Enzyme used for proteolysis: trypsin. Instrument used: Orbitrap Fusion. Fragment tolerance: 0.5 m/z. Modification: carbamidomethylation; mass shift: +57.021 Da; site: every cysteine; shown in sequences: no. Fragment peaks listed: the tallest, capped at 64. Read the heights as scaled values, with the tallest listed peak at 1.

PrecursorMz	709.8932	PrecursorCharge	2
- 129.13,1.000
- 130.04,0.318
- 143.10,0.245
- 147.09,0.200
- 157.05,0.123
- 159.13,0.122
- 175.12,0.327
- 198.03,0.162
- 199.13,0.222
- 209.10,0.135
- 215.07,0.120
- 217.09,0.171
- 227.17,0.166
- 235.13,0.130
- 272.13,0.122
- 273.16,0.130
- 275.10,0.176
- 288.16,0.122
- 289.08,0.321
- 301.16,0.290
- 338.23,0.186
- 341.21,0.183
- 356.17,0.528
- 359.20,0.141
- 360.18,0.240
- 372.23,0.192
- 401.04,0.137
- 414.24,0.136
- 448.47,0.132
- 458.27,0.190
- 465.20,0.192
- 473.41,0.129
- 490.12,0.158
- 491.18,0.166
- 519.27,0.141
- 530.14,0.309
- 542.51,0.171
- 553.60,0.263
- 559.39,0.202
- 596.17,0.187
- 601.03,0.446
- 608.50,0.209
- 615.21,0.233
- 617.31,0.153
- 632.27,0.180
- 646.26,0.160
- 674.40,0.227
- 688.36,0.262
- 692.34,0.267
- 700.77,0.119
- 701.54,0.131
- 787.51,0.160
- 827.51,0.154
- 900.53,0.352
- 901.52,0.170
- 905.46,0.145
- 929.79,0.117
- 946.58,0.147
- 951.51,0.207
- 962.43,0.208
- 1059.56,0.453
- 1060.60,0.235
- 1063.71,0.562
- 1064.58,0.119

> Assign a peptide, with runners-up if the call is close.
FAHYLIDQGVKK
Estimated probability: 99%

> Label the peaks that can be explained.
- 129.13: y1-H2O
- 147.09: y1
- 275.10: y2
- 356.17: b3
- 414.24: y4-NH3
- 491.18: a4
- 519.27: b4
- 559.39: y5
- 601.03: y10^2+
- 632.27: b5
- 674.40: y6
- 700.77: parent-H2O^2+
- 787.51: y7
- 900.53: y8
- 901.52: y8 isotope
- 1063.71: y9
- 1064.58: y9 isotope